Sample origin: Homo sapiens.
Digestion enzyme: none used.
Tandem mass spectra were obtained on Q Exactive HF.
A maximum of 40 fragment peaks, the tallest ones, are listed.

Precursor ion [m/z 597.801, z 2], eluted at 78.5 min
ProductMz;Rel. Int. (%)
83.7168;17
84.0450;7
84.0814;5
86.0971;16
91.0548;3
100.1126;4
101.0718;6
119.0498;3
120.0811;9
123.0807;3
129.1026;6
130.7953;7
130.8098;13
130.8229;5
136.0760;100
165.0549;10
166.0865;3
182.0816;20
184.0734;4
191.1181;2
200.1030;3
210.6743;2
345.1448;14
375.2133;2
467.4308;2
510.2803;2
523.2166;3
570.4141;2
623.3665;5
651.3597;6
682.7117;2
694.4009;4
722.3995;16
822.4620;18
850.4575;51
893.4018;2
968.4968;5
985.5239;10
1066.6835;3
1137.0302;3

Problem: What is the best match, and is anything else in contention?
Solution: AFRYLAQYY [firm, 99%]

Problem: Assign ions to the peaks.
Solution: 182.0816 y1 | 345.1448 y2 | 375.2133 b3 | 651.3597 b5 | 722.3995 b6 | 850.4575 b7 | 191.1181 a2 | 623.3665 a5 | 694.4009 a6 | 822.4620 a7 | 200.1030 internal AQ | 84.0450 immonium Q-NH3 | 86.0971 immonium L/I | 101.0718 immonium Q | 120.0811 immonium F | 136.0760 immonium Y

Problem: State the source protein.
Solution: Cell division cycle protein 23 homolog (CDC23, Q9UJX2), residues 512 to 520.

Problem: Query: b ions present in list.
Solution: b3, b5, b6 and b7.

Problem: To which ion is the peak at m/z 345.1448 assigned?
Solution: That's y2 at m/z 345.1448, in other words the last 2 residues (YY), charge 1+.

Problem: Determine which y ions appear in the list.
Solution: y1 and y2.